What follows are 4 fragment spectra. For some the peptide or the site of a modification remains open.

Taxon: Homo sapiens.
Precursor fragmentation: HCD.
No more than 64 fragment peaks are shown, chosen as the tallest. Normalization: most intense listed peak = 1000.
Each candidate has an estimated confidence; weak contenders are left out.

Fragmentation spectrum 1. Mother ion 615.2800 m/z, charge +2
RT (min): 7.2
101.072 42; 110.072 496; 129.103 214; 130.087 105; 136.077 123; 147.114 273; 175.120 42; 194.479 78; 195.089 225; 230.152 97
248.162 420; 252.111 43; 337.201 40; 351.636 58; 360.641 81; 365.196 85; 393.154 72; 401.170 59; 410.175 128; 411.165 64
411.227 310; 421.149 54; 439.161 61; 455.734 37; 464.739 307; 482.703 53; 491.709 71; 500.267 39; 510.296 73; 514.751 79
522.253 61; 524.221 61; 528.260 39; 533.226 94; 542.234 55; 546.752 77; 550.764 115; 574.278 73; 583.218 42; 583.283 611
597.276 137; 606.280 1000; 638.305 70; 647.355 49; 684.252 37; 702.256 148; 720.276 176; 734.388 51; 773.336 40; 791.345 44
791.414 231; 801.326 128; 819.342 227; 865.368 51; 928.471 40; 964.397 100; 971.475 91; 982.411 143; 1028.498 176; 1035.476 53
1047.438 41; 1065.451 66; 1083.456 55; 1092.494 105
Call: EGDHGSHVYTK
Reliability: fairly confident, 90%
Protein: Alpha-2-macroglobulin (A2M, P01023)
Position in protein: 1137-1147
Protein's organism: Homo sapiens
Fragment ions:
606.28 parent-H2O^2
110.07 immonium H
248.16 y2
411.23 y3
464.74 y8^2
147.11 y1
791.41 y7
819.34 b8
195.09 int. HG
129.10 y1-H2O
720.28 b7
982.41 b9
801.33 b8-H2O
410.18 b8^2
136.08 immonium Y
550.76 y10^2
130.09 y1-NH3
964.40 b9-H2O
230.15 y2-H2O
533.23 b10-H2O^2
360.64 b7^2
510.30 y4
491.71 b9^2
1065.45 b10-H2O
411.17 a4
522.25 y9^2
439.16 b4
401.17 b8-H2O^2
351.64 b7-H2O^2
1083.46 b10
542.23 b10^2
421.15 b4-H2O
482.70 b9-H2O^2
734.39 y6
647.36 y5
791.35 a8
583.22 b6
928.47 y8
455.73 y8-H2O^2

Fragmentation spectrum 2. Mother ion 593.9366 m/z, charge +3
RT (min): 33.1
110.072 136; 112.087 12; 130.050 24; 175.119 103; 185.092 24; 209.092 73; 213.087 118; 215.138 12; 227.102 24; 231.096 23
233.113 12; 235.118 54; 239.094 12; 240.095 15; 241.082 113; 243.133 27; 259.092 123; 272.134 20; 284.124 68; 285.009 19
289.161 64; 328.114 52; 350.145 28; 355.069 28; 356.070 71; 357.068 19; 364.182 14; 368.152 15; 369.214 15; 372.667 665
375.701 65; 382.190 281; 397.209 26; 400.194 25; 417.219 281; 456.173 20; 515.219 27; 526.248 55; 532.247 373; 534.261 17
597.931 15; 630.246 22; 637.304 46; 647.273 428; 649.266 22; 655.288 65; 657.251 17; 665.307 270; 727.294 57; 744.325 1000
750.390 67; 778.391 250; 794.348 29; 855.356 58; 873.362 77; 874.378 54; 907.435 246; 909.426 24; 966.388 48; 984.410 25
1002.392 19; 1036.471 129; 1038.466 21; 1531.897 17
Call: LMHPDALEEPDDQNR
Reliability: confident, 99%
Protein: Low affinity immunoglobulin gamma Fc region receptor II-b (FCGR2B, P31994)
Position in protein: 295-309
Protein's organism: Homo sapiens
Fragment ions:
744.33 y6
372.67 y6^2
647.27 y5
532.25 y4
382.19 b3
417.22 y3
665.31 b6
778.39 b7
907.44 b8
110.07 immonium H
1036.47 b9
259.09 int. EE
213.09 int. PD
241.08 int. EE-H2O
175.12 y1
873.36 y7
209.09 int. EP-H2O
284.12 int. PDA
750.39 a7
655.29 int. PDALEE
289.16 y2
855.36 y7-H2O
727.29 y6-NH3
526.25 int. PDALE
235.12 int. HP
328.11 int. PDD
350.15 int. HPD
515.22 y4-NH3
243.13 int. LE
397.21 int. PDAL
984.41 y8-H2O
400.19 y3-NH3
185.09 int. PD-CO
227.10 int. EP
231.10 int. EE-CO
630.25 y5-NH3
456.17 int. PDDQ
272.13 y2-NH3
364.18 b3-H2O
215.14 int. LE-CO
112.09 immonium R-NH3

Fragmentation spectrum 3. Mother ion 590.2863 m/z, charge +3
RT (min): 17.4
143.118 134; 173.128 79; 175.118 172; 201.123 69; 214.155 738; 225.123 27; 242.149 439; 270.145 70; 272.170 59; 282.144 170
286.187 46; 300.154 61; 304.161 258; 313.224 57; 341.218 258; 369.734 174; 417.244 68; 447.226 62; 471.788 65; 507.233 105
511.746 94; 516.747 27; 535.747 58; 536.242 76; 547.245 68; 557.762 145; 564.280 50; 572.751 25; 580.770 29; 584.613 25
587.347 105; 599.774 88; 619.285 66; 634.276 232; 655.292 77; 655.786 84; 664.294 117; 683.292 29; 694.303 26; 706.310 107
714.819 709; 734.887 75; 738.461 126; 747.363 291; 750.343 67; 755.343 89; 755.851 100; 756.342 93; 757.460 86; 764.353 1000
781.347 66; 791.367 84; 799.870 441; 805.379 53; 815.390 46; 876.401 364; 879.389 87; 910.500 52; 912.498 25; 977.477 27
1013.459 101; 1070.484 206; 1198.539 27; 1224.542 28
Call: [+42.0106]-KAVTEQGHELSNEER
Reliability: fairly confident, 95%
Protein: 14-3-3 protein beta/alpha (YWHAB, P31946)
Position in protein: 29-43
Protein's organism: Homo sapiens
Fragment ions:
764.35 y13^2
214.16 a2
714.82 y12^2
799.87 y14^2
242.15 b2
876.40 y7
747.36 y6
304.16 y2
341.22 b3
634.28 y5
1070.48 y9
175.12 y1
143.12 a1
664.29 y11^2
706.31 y12-NH3^2
507.23 y8^2
1013.46 y8
755.85 y13-H2O^2 isotope
511.75 b9^2
755.34 y13-H2O^2
599.77 y10^2
655.79 y11-NH3^2
173.13 int. VT-CO
655.29 y11-H2O^2
201.12 int. VT
547.25 y4
447.23 b8^2
535.75 y9^2
313.22 a3
1198.54 y10
225.12 b2-NH3
584.61 parent-NH3^3

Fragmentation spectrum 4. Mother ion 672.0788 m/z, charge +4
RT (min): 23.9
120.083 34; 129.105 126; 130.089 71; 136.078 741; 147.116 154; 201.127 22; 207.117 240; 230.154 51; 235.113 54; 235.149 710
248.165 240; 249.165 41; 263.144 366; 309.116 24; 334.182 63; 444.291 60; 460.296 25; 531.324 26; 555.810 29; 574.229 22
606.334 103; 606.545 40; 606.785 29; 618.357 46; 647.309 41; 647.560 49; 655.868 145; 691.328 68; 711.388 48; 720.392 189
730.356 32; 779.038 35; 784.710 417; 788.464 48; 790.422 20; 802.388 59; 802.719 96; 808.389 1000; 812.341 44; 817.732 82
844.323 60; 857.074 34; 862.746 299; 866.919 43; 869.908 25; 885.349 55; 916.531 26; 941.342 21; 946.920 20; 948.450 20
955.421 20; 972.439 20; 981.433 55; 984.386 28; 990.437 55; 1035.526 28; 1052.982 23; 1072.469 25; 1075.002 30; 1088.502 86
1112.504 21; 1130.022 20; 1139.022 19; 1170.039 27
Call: VYAYEGC[+57.0215]FQQQ[+0.9840]VINRVDPNKQK
Reliability: leaning, 65%
Alternatives: VYAYEGC[+57.0215]FQQQVINRVDPNKQK with an M+1 precursor - doubtful, 15%
A deamidated peptide is hard to tell from a heavier isotope of the unmodified one.
Fragment ions for the first candidate:
808.39 y20^3
136.08 immonium Y
235.15 a2
784.71 y19^3
862.75 y21^3
720.39 y12^2
147.12 y1
655.87 y11^2
606.33 y10^2
647.56 y21^4 isotope
711.39 y6-H2O
647.31 y21^4
606.55 y20^4
120.08 immonium F
730.36 y18^3